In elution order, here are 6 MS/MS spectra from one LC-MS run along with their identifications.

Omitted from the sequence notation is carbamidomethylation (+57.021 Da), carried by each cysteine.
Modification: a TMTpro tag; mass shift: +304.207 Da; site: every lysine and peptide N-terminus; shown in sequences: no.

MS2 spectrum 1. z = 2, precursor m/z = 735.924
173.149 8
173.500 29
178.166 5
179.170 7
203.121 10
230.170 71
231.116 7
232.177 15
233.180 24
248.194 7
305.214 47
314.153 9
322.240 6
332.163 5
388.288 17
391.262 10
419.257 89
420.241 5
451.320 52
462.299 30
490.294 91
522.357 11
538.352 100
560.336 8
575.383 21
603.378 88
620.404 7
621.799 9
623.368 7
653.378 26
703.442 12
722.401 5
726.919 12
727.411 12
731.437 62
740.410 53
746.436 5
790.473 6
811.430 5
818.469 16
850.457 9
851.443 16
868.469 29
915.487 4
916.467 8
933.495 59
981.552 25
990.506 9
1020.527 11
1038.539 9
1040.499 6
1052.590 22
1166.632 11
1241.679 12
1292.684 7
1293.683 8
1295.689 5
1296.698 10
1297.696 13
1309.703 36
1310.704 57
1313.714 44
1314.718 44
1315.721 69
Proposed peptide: NALQSDSK
Est. probability: 0.99
Other possibilities: none in contention
Modifications: only the fixed ones
Bonds covered: 7 of 7
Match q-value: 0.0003
Species: Rattus norvegicus
Residues whose order the peaks leave open: none
Annotated peaks:
mz,ion
538.352,y(2)
490.294,b(2)
419.257,b(1)
603.378,b(3)
731.437,b(4)
933.495,b(6)
740.410,y(4)
451.320,y(1)
305.214,tag ion
462.299,a(2)
868.469,y(5)
653.378,y(3)
981.552,y(6)
1052.590,y(7)
575.383,a(3)
851.443,y(5)-NH3
818.469,b(5)
727.411,parent-NH3^2
726.919,parent-H2O^2
703.442,a(4)
1020.527,b(7)
391.262,a(1)
850.457,y(5)-H2O
916.467,b(6)-NH3
790.473,a(5)
722.401,y(4)-H2O
915.487,b(6)-H2O

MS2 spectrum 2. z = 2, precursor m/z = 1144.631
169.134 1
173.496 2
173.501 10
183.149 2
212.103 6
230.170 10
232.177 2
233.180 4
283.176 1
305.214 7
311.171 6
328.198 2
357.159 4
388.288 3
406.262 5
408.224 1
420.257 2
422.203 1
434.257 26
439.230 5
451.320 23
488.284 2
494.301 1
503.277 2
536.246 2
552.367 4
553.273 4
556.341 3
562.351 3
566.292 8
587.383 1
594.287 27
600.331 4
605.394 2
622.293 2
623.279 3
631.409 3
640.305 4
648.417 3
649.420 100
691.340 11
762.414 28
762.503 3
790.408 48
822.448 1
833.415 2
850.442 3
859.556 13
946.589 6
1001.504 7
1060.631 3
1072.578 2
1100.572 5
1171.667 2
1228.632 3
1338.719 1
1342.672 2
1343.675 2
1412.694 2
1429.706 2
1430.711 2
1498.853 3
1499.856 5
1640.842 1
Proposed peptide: ECPVPNVQNSPIPTK
Est. probability: 0.99
Other possibilities: none in contention
Modifications: only the fixed ones
Bonds covered: 13 of 14
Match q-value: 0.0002
Residues whose order the peaks leave open: P5-N6
Annotated peaks:
mz,ion
649.420,y(3)
790.408,b(4)
762.414,a(4)
594.287,b(2)
434.257,b(1)
451.320,y(1)
859.556,y(5)
691.340,b(3)
566.292,a(2)
1001.504,b(6)
305.214,tag ion
946.589,y(6)
311.171,internal VPN
212.103,internal PN
1100.572,b(7)
406.262,a(1)
439.230,internal PNVQ
1499.856,y(11)+i
357.159,internal CPV
552.367,y(2)
640.305,internal PNVQNS
553.273,internal PNVQN
631.409,y(3)-H2O
1060.631,y(7)
1228.632,b(8)
1498.853,y(11)
762.503,y(4)
1430.711,b(10)+i
1171.667,y(8)-NH3
1343.675,b(9)+i
1072.578,a(7)
1429.706,b(10)
1342.672,b(9)
408.224,internal PVPN

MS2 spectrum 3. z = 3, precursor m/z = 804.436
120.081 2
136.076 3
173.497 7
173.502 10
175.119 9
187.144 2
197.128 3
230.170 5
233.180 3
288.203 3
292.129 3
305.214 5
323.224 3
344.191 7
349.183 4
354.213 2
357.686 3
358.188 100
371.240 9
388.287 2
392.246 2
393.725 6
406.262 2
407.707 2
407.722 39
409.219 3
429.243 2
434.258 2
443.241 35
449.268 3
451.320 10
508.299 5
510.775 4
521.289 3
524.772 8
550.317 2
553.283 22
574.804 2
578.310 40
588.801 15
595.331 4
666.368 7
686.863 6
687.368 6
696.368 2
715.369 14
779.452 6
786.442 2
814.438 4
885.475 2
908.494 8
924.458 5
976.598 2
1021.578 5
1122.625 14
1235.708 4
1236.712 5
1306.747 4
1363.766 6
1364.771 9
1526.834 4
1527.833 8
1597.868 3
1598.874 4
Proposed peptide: GSEHVAYGAITLELASHPVR
Est. probability: 0.99
Other possibilities: none in contention
Modifications: only the fixed ones
Bonds covered: 17 of 19
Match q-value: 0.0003
Species: Rattus norvegicus
Residues whose order the peaks leave open: G1-S2, P18-V19
Annotated peaks:
mz,ion
358.188,b(4)^2
578.310,b(3)
407.722,b(5)^2
443.241,b(6)^2
553.283,b(8)^2
588.801,b(9)^2
715.369,b(4)
1122.625,y(10)
1364.771,y(13)+i
175.119,y(1)
371.240,y(3)
908.494,y(8)
524.772,b(7)^2
1527.833,y(14)+i
666.368,y(6)
1363.766,y(13)
687.368,b(11)-H2O^2+i
686.863,b(11)-H2O^2
779.452,y(7)
508.299,y(4)
305.214,tag ion
1236.712,y(11)+i
1021.578,y(9)
1235.708,y(11)
1526.834,y(14)
1598.874,y(15)+i
595.331,y(5)
349.183,b(4)-H2O^2
814.438,b(5)
1306.747,y(12)
292.129,internal AYG
1597.868,y(15)
409.219,internal LASH
197.128,internal PV
136.076,immonium Y
449.268,b(2)
550.317,a(3)
354.213,y(3)-NH3
885.475,b(6)
786.442,a(5)

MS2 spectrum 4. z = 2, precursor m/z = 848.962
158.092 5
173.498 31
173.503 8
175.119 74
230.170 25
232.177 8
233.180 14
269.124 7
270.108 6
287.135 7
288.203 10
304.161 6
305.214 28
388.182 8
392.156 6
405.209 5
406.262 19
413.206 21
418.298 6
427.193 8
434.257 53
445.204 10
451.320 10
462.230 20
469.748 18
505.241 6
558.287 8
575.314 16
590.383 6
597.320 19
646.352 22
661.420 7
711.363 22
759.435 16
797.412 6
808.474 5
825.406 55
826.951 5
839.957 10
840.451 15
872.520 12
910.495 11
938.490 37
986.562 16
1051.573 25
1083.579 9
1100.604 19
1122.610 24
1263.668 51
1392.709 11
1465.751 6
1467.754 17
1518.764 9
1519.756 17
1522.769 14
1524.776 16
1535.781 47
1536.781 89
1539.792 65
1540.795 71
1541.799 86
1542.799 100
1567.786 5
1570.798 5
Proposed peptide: EYNNLLALGTER
Est. probability: 0.99
Other possibilities: none in contention
Modifications: only the fixed ones
Bonds covered: 11 of 11
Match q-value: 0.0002
Species: Rattus norvegicus
Residues whose order the peaks leave open: none
Annotated peaks:
mz,ion
175.119,y(1)
825.406,b(4)
434.257,b(1)
1263.668,y(11)
938.490,b(5)
305.214,tag ion
1051.573,b(6)
1122.610,b(7)
646.352,y(6)
711.363,b(3)
462.230,y(4)
1100.604,y(10)
597.320,b(2)
406.262,a(1)
759.435,y(7)
986.562,y(9)
575.314,y(5)
840.451,parent-NH3^2
872.520,y(8)
910.495,a(5)
445.204,y(4)-NH3
839.957,parent-H2O^2
1083.579,y(10)-NH3
558.287,y(5)-NH3
388.182,y(3)-NH3
287.135,y(2)-NH3
304.161,y(2)
797.412,a(4)
392.156,internal YNN
505.241,internal YNNL
158.092,y(1)-NH3
405.209,y(3)

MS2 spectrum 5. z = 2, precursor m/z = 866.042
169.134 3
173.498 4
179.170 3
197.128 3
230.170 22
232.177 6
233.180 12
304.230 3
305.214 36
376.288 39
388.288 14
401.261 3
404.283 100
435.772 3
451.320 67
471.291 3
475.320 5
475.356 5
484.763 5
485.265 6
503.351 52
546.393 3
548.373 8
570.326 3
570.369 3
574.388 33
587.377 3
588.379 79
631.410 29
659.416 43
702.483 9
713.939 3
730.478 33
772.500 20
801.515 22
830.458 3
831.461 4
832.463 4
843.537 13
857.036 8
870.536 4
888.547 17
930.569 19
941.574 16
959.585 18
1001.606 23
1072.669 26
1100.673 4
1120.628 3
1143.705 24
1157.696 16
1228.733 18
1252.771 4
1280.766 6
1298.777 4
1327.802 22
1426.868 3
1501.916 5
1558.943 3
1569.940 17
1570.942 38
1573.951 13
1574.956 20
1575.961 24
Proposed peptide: VVAGVASALAHK
Est. probability: 0.99
Other possibilities: none in contention
Modifications: only the fixed ones
Bonds covered: 11 of 11
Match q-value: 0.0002
Residues whose order the peaks leave open: none
Annotated peaks:
mz,ion
404.283,b(1)
588.379,y(2)
451.320,y(1)
503.351,b(2)
659.416,y(3)
376.288,a(1)
305.214,tag ion
730.478,b(5)
574.388,b(3)
631.410,b(4)
1072.669,b(9)
1143.705,b(10)
1001.606,y(7)
1327.802,y(11)
801.515,b(6)
772.500,y(4)
930.569,y(6)
959.585,b(8)
1228.733,y(10)
888.547,b(7)
941.574,b(8)-H2O
1157.696,y(9)
843.537,y(5)
702.483,a(5)
857.036,parent-H2O^2
1280.766,b(11)
475.356,a(2)
1100.673,y(8)
1252.771,a(11)
870.536,b(7)-H2O
570.369,y(2)-H2O
546.393,a(3)

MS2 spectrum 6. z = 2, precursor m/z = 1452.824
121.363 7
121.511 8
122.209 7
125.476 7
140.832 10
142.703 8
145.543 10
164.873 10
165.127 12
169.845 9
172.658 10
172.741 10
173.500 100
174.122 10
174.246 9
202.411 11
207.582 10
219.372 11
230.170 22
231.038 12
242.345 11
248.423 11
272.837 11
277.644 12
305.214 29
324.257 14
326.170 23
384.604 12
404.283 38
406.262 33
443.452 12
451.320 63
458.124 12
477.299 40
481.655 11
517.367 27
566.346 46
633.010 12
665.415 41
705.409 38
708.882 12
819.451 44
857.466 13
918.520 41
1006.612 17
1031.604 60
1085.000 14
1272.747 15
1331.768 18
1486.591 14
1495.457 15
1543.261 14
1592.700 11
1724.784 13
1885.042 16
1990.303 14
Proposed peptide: TAIDNVLIQSDVPIDLLDVDK
Est. probability: 0.99
Other possibilities: none in contention
Modifications: only the fixed ones
Bonds covered: 12 of 20
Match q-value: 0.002
Residues whose order the peaks leave open: I3-D4, I8-Q9, S10-V12, P13-D15, L16-D18
Annotated peaks:
mz,ion
451.320,y(1)
1031.604,b(7)
566.346,y(2)
819.451,b(5)
918.520,b(6)
665.415,y(3)
477.299,b(2)
705.409,b(4)
406.262,b(1)
305.214,tag ion
326.170,internal PID
1331.768,y(9)
1006.612,y(6)
1272.747,b(9)

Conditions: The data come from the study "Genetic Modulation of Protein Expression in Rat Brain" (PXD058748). The sample is from Rattus norvegicus. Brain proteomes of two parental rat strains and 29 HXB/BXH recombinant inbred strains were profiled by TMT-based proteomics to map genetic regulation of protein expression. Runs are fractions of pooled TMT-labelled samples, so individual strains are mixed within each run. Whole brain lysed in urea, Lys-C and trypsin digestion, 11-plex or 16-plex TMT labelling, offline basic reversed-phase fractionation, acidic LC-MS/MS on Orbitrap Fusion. Recorded for this sample: material: whole brain. Peptides were produced with trypsin as the protease. MS instrument: Orbitrap Fusion | fragmentation: HCD.